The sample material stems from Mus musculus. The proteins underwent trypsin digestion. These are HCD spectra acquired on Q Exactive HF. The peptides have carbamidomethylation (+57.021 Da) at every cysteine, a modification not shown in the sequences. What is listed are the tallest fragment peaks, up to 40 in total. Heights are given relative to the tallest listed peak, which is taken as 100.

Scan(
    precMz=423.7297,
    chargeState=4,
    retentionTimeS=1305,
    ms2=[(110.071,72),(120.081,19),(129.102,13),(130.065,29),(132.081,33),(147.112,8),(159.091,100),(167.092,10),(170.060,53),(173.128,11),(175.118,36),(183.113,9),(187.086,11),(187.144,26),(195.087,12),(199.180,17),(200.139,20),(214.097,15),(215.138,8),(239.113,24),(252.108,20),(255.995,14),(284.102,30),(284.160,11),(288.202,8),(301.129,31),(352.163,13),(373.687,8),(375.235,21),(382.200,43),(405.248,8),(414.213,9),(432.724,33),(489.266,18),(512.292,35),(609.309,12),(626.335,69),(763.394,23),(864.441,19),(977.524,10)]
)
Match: WNLSTILTHNHSLR (0.99)
Mods: none; Molecular formula: C75H118N24O21; Matched intensity: 68%; Bonds covered: 10 of 13; Taxon: Mus musculus; Peptide ends: one end was not made by the enzyme; Residues the ladder does not order: W1-N2, S4-I6
Annotation:
110.071,imm H
159.091,imm W
175.118,y1
187.144,int. TI-CO
215.138,int. TI
239.113,int. TH
252.108,int. HN
284.102,b2-NH3
288.202,y2
301.129,b2
373.687,y6-NH3++
375.235,y3
382.200,y6++
414.213,b3
432.724,y7++
489.266,y8++
512.292,y4
609.309,y5-NH3
626.335,y5
763.394,y6
864.441,y7
977.524,y8